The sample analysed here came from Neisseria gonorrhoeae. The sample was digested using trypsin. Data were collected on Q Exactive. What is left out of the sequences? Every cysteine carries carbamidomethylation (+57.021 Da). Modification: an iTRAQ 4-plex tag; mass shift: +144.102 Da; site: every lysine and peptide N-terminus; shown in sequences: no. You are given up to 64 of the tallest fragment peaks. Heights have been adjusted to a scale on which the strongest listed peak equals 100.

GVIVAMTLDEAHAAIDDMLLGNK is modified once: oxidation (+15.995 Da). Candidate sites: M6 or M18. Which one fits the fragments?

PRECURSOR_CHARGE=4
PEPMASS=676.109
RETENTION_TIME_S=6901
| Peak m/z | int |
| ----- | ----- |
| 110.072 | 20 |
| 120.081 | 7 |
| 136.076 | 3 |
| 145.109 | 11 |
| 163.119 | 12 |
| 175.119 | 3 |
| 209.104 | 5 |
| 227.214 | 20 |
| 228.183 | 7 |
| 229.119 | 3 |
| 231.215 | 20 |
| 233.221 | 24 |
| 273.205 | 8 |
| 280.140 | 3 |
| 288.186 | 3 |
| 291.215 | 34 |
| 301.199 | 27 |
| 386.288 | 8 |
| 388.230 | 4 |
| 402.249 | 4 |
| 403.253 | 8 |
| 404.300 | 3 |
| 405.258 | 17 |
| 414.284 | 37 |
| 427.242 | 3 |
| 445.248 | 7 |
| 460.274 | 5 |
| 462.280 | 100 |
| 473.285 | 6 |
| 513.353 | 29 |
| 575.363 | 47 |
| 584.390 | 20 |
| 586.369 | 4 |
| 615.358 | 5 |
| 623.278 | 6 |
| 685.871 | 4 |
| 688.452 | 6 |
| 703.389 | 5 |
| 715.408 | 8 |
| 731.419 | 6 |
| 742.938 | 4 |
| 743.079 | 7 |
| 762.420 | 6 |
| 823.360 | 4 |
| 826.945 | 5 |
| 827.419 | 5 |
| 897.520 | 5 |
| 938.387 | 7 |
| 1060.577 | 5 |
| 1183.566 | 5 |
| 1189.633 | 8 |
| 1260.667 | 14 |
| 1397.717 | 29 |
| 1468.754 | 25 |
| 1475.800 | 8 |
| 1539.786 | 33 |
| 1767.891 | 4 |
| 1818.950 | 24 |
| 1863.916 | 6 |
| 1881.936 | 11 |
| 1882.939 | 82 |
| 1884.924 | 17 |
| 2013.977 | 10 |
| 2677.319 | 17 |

The ion evidence from b12 at 1397.717, b14 at 1539.786 and b17 at 1882.939 matches a modified M6 and not a modification on M18. The site is M6, and the peptide is written GVIVAM(ox)TLDEAHAAIDDMLLGNK.

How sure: high
Assignments: imm(H) at 110.072; tag ion at 145.109; int(AH) at 209.104; int(LD) at 229.119; a2 at 273.205; int(AHA) at 280.140; y4++ at 288.186; y1 at 291.215; b2 at 301.199; a3 at 386.288; y2-NH3 at 388.230; y2 at 405.258; b3 at 414.284; y3-NH3 at 445.248; y3 at 462.280; b4 at 513.353; y4 at 575.363; b5 at 584.390; y5 at 688.452; b6 at 731.419; b15++ at 826.945; b9 at 1060.577; b10 at 1189.633; b11 at 1260.667; b12 at 1397.717; b13 at 1468.754; b14-CH4SO at 1475.800; b14 at 1539.786; b16 at 1767.891; b17 at 1882.939; b18 at 2013.977